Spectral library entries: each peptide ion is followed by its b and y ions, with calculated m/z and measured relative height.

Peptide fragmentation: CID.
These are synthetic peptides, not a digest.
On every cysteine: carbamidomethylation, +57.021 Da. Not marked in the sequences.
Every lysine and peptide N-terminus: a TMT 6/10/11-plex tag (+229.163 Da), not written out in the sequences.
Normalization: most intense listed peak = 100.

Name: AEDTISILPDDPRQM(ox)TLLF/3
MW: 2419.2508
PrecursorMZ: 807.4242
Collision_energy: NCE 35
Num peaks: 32
279.170 6 y_2
430.250 2 b_2
493.302 1 y_4
511.279 2 y_8 2+
545.277 3 b_3
568.792 2 y_9 2+
626.306 2 y_10 2+
640.337 5 y_5
646.325 7 b_4
674.832 59 y_11 2+
731.374 6 y_12 2+
759.409 14 b_5
768.396 4 y_6
826.938 5 b_13 2+
831.432 2 y_14 2+
846.441 6 b_6
890.968 5 b_14 2+
924.497 1 y_7
959.525 23 b_7
964.485 7 b_15 2+
996.011 3 y_17 2+
1015.009 13 b_16 2+
1021.550 4 y_8
1060.533 2 y_18 2+
1071.551 100 b_17 2+
1072.609 64 b_8
1128.093 9 b_18 2+
1136.577 3 y_9
1251.604 1 y_10
1284.688 1 b_10
1348.657 23 y_11
1399.715 4 b_11

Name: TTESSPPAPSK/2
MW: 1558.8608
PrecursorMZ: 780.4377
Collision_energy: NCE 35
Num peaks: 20
331.218 5 b_1
376.276 10 y_1
413.255 7 y_6 2+
432.266 5 b_2
463.308 3 y_2
560.361 57 y_3
561.308 33 b_3
631.398 12 y_4
648.340 23 b_4
728.450 20 y_5
735.372 72 b_5
825.503 100 y_6
832.425 2 b_6
912.535 13 y_7
929.478 2 b_7
999.567 19 y_8
1000.515 35 b_8
1128.610 4 y_9
1184.600 3 b_10
1229.657 7 y_10

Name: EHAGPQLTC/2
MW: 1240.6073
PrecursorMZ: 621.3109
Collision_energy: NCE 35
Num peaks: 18
179.048 2 y_1
280.096 18 y_2
312.669 2 b_4 2+
359.213 9 b_1
393.180 11 y_3
425.224 82 b_6 2+
481.766 100 b_7 2+
496.272 25 b_2
521.239 5 y_4
532.290 59 b_8 2+
567.309 77 b_3
675.313 9 y_6
721.383 2 b_5
746.350 7 y_7
849.442 18 b_6
883.409 5 y_8
962.526 32 b_7
1063.573 5 b_8

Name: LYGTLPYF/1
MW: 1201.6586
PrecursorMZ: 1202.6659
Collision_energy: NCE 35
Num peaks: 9
343.254 5 b_1
426.202 5 y_3
506.318 16 b_2
563.339 16 b_3
664.387 62 b_4
777.471 100 b_5
860.419 2 y_7
874.524 3 b_6
1037.587 9 b_7

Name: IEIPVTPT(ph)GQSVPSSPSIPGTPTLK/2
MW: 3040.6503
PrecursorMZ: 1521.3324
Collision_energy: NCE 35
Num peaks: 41
472.297 11 b_2
489.360 3 y_2
585.381 22 b_3
590.407 1 y_3
682.434 2 b_4
687.460 19 y_4
781.502 10 b_5
788.508 3 y_5
805.472 1 y_14 2+
845.529 2 y_6
848.988 2 y_15 2+
882.550 22 b_6
913.017 1 y_16 2+
941.528 5 y_17 2+
942.582 100 y_7
1032.035 5 y_18 2+
1055.666 6 y_8
1080.561 1 y_19 2+
1131.085 2 y_20 2+
1142.698 3 y_9
1160.617 3 b_8
1180.619 7 y_21 2+
1217.638 2 b_9
1239.751 28 y_10
1285.688 2 y_23 2+
1326.783 10 y_11
1345.697 6 b_10
1350.209 2 y_24 2+
1413.815 3 y_12
1432.729 4 b_11
1510.868 3 y_13
1531.797 3 b_12
1609.936 4 y_14
1628.850 1 b_13
1696.968 9 y_15
1715.882 1 b_14
1802.914 1 b_15
1825.027 1 y_16
1882.048 15 y_17
1899.967 2 b_16
1986.999 3 b_17

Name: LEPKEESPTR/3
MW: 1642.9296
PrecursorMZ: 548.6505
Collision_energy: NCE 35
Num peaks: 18
175.119 13 y_1
230.629 17 y_4 2+
343.254 12 b_1
373.219 5 y_3
460.251 70 y_4
463.807 24 b_4 2+
472.297 59 b_2
528.329 77 b_5 2+
538.301 14 y_7 2+
586.827 93 y_8 2+
589.294 27 y_5
592.850 100 b_6 2+
636.366 56 b_7 2+
651.349 24 y_9 2+
684.892 4 b_8 2+
718.337 7 y_6
735.416 76 b_9 2+
1172.647 1 y_8

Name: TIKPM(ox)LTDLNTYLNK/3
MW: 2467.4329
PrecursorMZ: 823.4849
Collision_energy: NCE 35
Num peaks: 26
376.276 62 y_1
401.284 15 b_3 2+
490.319 38 y_2
491.282 8 y_6 2+
547.824 15 y_7 2+
603.403 46 y_3
630.393 15 b_7 2+
655.861 46 y_9 2+
687.907 100 b_8 2+
712.403 23 y_10 2+
744.449 38 b_9 2+
766.466 38 y_4
785.921 15 y_11 2+
801.560 62 b_3
851.994 23 b_11 2+
867.514 31 y_5
933.526 23 b_12 2+
981.557 31 y_6
990.068 23 b_13 2+
1013.076 15 y_13 2+
1047.089 8 b_14 2+
1069.618 8 y_14 2+
1094.641 46 y_7
1158.732 8 b_6
1209.668 8 y_8
1487.891 31 b_9

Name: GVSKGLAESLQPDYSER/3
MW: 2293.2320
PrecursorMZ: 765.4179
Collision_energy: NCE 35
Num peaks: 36
287.192 4 b_1
386.260 5 b_2
391.194 2 y_3
415.779 5 b_4 2+
444.289 11 b_5 2+
473.292 2 b_3
500.831 20 b_6 2+
536.350 27 b_7 2+
554.257 94 y_4
600.871 64 b_8 2+
644.387 63 b_9 2+
669.284 4 y_5
700.929 43 b_10 2+
732.852 1 y_13 2+
813.485 1 b_12 2+
830.550 2 b_4
870.998 100 b_13 2+
887.571 2 b_5
894.395 11 y_7
911.481 3 y_14 2+
952.530 5 b_14 2+
954.997 12 y_15 2+
996.046 2 b_15 2+
1000.656 3 b_6
1004.531 4 y_16 2+
1007.479 8 y_8
1060.567 23 b_16 2+
1071.693 10 b_7
1094.511 18 y_9
1200.735 3 b_8
1223.554 7 y_10
1287.767 2 b_9
1294.591 8 y_11
1400.851 3 b_10
1464.697 2 y_13
1528.910 3 b_11

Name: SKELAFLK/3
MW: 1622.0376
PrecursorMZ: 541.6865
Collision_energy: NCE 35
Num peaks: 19
188.642 2 y_1 2+
317.202 3 b_1
337.734 8 b_2 2+
376.276 30 y_1
402.255 88 b_3 2+
458.797 68 b_4 2+
489.360 29 y_2
494.316 100 b_5 2+
567.850 61 b_6 2+
624.392 39 b_7 2+
636.428 45 y_3
653.929 12 y_7 2+
707.465 40 y_4
803.503 2 b_3
820.549 20 y_5
916.587 1 b_4
949.592 3 y_6
987.624 4 b_5
1134.692 2 b_6